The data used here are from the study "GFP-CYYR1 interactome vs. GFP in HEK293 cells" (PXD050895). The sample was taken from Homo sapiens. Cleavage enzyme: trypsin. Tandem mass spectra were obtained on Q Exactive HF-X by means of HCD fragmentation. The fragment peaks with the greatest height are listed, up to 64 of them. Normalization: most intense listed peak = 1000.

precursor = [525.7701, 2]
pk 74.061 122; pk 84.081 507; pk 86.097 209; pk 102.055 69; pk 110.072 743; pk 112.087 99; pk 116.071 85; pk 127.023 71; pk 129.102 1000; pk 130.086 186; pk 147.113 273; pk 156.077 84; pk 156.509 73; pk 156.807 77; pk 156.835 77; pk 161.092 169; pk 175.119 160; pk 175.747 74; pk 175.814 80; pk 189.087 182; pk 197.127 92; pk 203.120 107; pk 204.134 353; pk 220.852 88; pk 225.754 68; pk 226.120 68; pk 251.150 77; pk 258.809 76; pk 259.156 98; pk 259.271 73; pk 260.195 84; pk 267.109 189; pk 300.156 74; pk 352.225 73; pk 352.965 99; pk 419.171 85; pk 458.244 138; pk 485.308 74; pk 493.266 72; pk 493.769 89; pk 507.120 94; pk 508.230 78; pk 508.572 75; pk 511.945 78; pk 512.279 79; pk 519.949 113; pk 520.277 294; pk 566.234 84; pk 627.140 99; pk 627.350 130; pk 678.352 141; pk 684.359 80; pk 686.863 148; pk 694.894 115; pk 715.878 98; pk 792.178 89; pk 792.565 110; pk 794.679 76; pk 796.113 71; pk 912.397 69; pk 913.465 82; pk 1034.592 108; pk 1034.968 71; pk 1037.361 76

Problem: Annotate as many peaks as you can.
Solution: 147.113: y1, 260.195: y2, 485.308: y4, 913.465: y8, 267.109: b2, 566.234: b5, 129.102: y1-18, 130.086: y1-17, 84.081: immonium K-17, 86.097: immonium L/I, 102.055: immonium E, 110.072: immonium H

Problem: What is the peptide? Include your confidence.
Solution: HEANNPQLK, probability 0.99

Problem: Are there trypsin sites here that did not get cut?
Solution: There are none.

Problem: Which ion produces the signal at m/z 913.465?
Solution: m/z 913.465 is y8: the last 8 residues (EANNPQLK), charge 1+.

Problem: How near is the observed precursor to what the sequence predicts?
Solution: Using the theoretical m/z of 525.7700, one obtains an error of +0.2 ppm.